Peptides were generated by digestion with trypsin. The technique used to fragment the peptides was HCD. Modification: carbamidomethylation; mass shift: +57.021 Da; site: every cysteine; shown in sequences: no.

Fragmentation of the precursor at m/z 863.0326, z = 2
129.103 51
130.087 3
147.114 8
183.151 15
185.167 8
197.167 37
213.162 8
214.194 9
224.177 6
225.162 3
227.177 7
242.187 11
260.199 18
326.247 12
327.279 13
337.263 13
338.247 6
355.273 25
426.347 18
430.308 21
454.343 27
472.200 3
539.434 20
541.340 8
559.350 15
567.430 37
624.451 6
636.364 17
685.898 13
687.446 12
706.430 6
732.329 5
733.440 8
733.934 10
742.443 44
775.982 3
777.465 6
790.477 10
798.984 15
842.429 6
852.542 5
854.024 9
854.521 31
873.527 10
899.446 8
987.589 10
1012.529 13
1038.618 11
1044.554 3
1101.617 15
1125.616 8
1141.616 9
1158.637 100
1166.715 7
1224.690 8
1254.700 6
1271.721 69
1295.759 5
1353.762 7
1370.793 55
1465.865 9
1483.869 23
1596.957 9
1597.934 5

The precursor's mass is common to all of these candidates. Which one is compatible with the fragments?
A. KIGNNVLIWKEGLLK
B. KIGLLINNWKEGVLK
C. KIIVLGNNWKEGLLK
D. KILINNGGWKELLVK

Option C. b and y ions with a match: 17 for A, 9 for B, 27 for C and 9 for D.

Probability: 0.99
What each peak is: y10+ 1158.637, y11+ 1271.721, y12+ 1370.793, y1-H2O+ 129.103, y13++ 742.443, b5+ 567.430, prec-NH3++ 854.521, b4+ 454.343, b3+ 355.273, y13+ 1483.869, y4+ 430.308, a5+ 539.434, y2+ 260.199, a4+ 426.347, y11++ 636.364, y9+ 1101.617, y14++ 798.984, y5+ 559.350, a3+ 327.279, y12++ 685.898, b3-H2O+ 337.263, IIV internal 326.247, y6+ 687.446, b2+ 242.187, b9+ 1038.618, y14-NH3++ 790.477, y7+ 873.527, y13-NH3++ 733.934, y10-NH3+ 1141.616, b13+ 1465.865, prec-H2O++ 854.024, a2+ 214.194, y14+ 1596.957, y5-H2O+ 541.340, IV internal 213.162, y1+ 147.114, IV-CO internal 185.167, b13++ 733.440, y12-NH3+ 1353.762, II internal 227.177, b10+ 1166.715, b6+ 624.451, b2-H2O+ 224.177, y11-NH3+ 1254.700, b3-NH3+ 338.247, b8+ 852.542, b11+ 1295.759, y1-NH3+ 130.087, b2-NH3+ 225.162, GNNW internal 472.200